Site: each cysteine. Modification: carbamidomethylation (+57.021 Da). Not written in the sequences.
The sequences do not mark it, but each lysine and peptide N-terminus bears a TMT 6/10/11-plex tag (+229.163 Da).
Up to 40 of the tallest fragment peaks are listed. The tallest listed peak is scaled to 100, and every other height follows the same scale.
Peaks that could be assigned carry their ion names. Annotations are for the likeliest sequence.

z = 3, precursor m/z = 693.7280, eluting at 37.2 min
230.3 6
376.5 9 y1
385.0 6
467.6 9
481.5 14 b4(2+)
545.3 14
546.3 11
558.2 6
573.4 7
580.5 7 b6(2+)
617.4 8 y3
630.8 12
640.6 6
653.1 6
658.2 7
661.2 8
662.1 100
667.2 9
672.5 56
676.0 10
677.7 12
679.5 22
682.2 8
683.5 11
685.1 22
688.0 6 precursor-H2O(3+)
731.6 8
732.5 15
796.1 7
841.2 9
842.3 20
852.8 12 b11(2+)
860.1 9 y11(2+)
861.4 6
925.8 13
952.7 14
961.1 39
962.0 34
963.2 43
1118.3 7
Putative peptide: MENKPTSSELQK (confidence 95%)
Modified residues: only the fixed ones | Calculated mass: 2078.1650 Da | Error: -1.4 ppm | Share of listed intensity explained: 10% | Backbone bonds with an ion: 5 of 11 | Protein: Peptidyl-glycine alpha-amidating monooxygenase (PAM, P19021) | Protein positions: 838-849 | Species: Homo sapiens | Measured neutral mass: 2078.162 Da

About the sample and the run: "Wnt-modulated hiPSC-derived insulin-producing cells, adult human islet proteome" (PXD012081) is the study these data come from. Source species: Homo sapiens. Sample details: run type: fraction series; material: hiPSC-derived pancreatic endocrine cells and adult pancreatic islets (mixed in TMT pool); extract: basic pH reversed-phase peptide fraction. The digesting enzyme was trypsin. Measured on Orbitrap Fusion (CID). Fragments were measured at unit resolution, so match them within 0.5 m/z.